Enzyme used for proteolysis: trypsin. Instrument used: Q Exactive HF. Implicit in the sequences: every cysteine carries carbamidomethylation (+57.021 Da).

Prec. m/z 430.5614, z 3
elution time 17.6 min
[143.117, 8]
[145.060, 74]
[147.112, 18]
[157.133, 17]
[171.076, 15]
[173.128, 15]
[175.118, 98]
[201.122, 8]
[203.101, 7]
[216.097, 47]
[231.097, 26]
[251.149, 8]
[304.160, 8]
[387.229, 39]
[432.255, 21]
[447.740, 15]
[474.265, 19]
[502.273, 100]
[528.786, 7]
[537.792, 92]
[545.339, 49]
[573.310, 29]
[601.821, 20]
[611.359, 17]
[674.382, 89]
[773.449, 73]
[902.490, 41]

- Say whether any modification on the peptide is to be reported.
  Negative.

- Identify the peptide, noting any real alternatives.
  SGAATEVELKER, confident, 99%

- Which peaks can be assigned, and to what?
  502.273 [y8 2+] | 175.118 [y1] | 537.792 [y9 2+] | 674.382 [y5] | 145.060 [b2] | 773.449 [y6] | 545.339 [y4] | 216.097 [b3] | 902.490 [y7] | 387.229 [y6 2+] | 573.310 [y10 2+] | 231.097 [int(TE)] | 432.255 [y3] | 601.821 [y11 2+] | 304.160 [y2] | 528.786 [y9-H2O 2+] | 203.101 [int(TE-CO)]

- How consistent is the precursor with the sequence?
  Referenced to the computed m/z of 430.5614, the error is +0.1 ppm.

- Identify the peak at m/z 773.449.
  The peak at m/z 773.449 is y6: the last 6 residues (VELKER), charge 1+.

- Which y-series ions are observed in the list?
  y1, y2, y3, y4, y5, y6, y7, y8, y9, y10 and y11.

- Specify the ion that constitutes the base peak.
  m/z 502.273 represents y8 2+, namely the last 8 residues (TEVELKER), charge 2+.